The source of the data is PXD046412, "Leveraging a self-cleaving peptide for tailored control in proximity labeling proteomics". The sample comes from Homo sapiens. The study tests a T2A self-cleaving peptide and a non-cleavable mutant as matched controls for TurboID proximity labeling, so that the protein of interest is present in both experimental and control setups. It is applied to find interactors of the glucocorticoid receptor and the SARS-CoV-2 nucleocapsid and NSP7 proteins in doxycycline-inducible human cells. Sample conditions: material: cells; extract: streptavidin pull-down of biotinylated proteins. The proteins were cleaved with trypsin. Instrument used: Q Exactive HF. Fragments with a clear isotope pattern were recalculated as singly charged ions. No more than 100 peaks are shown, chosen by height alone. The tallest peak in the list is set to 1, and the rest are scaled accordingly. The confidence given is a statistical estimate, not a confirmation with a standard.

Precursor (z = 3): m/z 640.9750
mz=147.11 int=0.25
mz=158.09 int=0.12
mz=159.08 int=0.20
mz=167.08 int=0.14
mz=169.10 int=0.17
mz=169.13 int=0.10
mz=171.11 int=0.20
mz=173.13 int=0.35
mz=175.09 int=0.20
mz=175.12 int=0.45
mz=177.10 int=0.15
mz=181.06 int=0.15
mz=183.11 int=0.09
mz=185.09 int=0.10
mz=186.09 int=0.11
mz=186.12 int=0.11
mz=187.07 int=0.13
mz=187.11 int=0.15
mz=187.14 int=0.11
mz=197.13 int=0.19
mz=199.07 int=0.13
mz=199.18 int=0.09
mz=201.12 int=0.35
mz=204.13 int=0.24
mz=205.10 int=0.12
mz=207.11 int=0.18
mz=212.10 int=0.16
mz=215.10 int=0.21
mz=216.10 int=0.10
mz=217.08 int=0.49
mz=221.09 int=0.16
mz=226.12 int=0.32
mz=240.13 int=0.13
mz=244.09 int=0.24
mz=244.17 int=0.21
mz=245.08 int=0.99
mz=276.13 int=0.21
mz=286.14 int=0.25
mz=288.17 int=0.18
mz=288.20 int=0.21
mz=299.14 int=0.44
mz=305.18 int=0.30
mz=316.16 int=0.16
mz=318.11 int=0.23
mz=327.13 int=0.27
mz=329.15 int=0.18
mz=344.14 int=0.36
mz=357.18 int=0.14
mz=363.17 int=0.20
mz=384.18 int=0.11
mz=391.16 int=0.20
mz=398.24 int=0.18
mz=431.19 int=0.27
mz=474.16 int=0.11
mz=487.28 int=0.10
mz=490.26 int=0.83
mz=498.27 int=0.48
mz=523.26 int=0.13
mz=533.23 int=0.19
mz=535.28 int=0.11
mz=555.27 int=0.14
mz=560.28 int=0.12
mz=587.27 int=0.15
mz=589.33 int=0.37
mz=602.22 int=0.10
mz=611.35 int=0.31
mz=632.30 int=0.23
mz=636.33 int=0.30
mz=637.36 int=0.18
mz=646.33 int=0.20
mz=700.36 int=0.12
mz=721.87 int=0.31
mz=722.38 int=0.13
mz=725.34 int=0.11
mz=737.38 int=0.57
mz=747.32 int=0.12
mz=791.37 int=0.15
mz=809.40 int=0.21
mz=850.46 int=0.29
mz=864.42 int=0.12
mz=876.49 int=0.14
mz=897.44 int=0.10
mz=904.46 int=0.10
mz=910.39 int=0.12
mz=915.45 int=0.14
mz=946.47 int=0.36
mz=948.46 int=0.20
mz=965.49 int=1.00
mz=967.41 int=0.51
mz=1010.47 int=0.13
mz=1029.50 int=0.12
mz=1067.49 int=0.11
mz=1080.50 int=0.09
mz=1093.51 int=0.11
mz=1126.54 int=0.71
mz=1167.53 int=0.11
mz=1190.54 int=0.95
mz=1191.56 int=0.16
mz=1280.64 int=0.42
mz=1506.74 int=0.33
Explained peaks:
y1+	147.11
y2+	204.13
y3+	305.18
y5+	490.26
y6+	589.33
y8+	864.42
y10+	1093.51
y11+	1190.54
b4+	357.18
b7+	632.30
y2-H2O+	186.12
y2-NH3+	187.11
y7-NH3+	700.36
y9-CH4SO+	915.45
y10-CH4SO+	1029.50
y11-CH4SO+	1126.54
y11-NH3++	587.27
ID: AAVDAGFVPNDM(+15.99)QVGQTGK
Assignment confidence: confident
Molecular formula: C81H129N23O29S | Calculated mass: 1919.9047 Da | Error: -0.8 ppm | Explained intensity: 21% | From protein: Electron transfer flavoprotein subunit alpha, mitochondrial (ETFA, P13804) | Location: 250-268 | Species: Homo sapiens